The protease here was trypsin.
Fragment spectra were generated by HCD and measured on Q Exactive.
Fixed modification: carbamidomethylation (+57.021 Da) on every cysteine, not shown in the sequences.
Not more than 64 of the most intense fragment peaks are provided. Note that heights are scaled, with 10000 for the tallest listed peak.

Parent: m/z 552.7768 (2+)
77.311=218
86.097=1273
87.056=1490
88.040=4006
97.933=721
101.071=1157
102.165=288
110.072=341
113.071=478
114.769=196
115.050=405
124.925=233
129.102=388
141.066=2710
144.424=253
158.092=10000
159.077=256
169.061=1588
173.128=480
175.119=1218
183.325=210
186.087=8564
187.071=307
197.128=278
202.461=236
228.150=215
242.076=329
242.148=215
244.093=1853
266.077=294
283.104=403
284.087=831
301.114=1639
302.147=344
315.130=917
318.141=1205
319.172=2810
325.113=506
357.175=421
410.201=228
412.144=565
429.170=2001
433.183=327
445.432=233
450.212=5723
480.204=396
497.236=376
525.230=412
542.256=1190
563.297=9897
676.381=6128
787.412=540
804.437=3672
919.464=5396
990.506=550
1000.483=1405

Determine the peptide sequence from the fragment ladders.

The 2+ precursor at m/z 552.7768 corresponds to a neutral mass of 1103.539 Da.

Series: y; read from: C-terminus; start: water plus a proton (19.018):
y1 175.119: +156.101 = R
y3 319.172: +144.053 = a gap that may be G + S (this step gives no order)
y4 450.212: +131.040 = M
y5 563.297: +113.085 = L/I
y6 676.381: +113.084 = L/I
y7 804.437: +128.056 = Q
y8 919.464: +115.027 = D
y9 990.506: +71.042 = A
Last y ion to whole peptide (MH+): 114.04 = N

b ladder (N-terminus first), start = proton (1.007):
b2 186.087: +185.080 = a gap that may be A + N, or G + Q (this step gives no order)
b3 301.114: +115.027 = D
b4 429.170: +128.056 = Q
b5 542.256: +113.086 = L/I

Combined: NADQLLM[gap 144.053]R. These steps give only the mass of each gap. Each L may be isoleucine.

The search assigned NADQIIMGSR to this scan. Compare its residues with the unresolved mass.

GS weighs 144.053, for the gap of 144.053.
Total: 1103.539 Da calculated, 1103.539 Da from the precursor.

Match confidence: almost certain
Assigned peaks: 86.097 = L/I immonium, 87.056 = a1, 88.040 = D immonium, 101.071 = Q immonium, 158.092 = a2, 159.077 = int. AD-CO, 169.061 = b2-NH3, 175.119 = y1, 186.087 = b2, 187.071 = int. AD, 242.148 = int. QI, 244.093 = int. DQ, 283.104 = b3-H2O, 284.087 = b3-NH3, 301.114 = b3, 302.147 = y3-NH3, 315.130 = int. ADQ, 319.172 = y3, 357.175 = int. DQI, 412.144 = b4-NH3, 429.170 = b4, 433.183 = y4-NH3, 450.212 = y4, 525.230 = b5-NH3, 542.256 = b5, 563.297 = y5, 676.381 = y6, 787.412 = y7-NH3, 804.437 = y7, 919.464 = y8, 990.506 = y9